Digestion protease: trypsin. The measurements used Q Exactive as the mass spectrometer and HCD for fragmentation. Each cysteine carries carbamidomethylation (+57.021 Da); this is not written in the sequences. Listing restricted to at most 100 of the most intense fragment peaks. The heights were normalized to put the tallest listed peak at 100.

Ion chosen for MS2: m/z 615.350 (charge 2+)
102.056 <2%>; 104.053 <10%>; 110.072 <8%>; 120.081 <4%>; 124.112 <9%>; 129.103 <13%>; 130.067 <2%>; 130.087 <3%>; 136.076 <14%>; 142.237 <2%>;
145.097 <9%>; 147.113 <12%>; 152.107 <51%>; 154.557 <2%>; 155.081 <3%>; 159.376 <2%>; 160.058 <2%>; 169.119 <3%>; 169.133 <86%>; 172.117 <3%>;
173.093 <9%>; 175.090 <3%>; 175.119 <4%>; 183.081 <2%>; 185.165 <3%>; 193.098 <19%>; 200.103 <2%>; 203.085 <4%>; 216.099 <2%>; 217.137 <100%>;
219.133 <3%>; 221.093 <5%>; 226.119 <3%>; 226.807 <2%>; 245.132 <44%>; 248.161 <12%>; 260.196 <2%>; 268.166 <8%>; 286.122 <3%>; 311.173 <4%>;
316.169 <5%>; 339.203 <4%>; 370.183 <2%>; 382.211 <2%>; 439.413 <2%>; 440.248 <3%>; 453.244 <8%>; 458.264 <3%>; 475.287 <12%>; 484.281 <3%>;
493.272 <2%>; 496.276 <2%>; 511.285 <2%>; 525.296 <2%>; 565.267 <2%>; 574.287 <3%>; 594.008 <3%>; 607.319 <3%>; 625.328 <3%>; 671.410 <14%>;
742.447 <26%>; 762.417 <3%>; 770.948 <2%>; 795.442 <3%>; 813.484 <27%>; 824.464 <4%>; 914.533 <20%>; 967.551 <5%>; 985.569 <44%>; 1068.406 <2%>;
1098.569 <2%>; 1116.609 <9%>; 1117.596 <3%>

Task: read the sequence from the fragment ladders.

Converting the precursor at m/z 615.350 (2+) to neutral mass gives 1228.685 Da.

y series, read from the C-terminus, beginning at water plus a proton (19.018):
y1 147.113: +128.095 = K
y2 248.161: +101.048 = T
y4 475.287: +227.126 = possibly A + R, or L/I + N, or Q + V (order not shown)
y? 671.410: +196.123 = possibly P + V (order not shown)
y? 742.447: +71.037 = A
y? 813.484: +71.037 = A
y? 914.533: +101.049 = T
y? 985.569: +71.036 = A
y? 1116.609: +131.040 = M
Step from the last y ion to MH+: 113.08 = L/I

Series: b; read from: N-terminus; start: a proton (1.007):
b2 245.132: +244.125 = possibly F + P, or L/I + M (order not shown)
b3 316.169: +71.037 = A

So far the sequence reads LMATAA{196.123}{227.126}TK, with masses in place of the unread parts. L stands for leucine or isoleucine, which have the same mass.

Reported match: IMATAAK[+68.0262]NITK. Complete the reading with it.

K[+68.0262] weighs 196.121, for the gap of 196.123.
NI weighs 227.127, for the gap of 227.126.
Whole peptide: calculated 1228.685 Da, measured 1228.685.

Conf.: near certain, 99%
What each peak is:
147.113,y1+
248.161,y2+
475.287,y4+
671.410,y5+
742.447,y6+
813.484,y7+
914.533,y8+
985.569,y9+
1116.609,y10+
245.132,b2+
316.169,b3+
129.103,y1-H2O+
130.087,y1-NH3+
458.264,y4-NH3+
967.551,y9-H2O+
484.281,y9-H2O++
217.137,a2+
145.097,AT-CO internal
155.081,AT-H2O internal
173.093,AT internal
175.090,MA-CO internal
203.085,MA internal
268.166,AK[+68.0262] internal
311.173,K[+68.0262]N internal
339.203,AAK[+68.0262] internal
382.211,AK[+68.0262]N internal
440.248,TAAK[+68.0262] internal
453.244,AAK[+68.0262]N internal
104.053,imm. M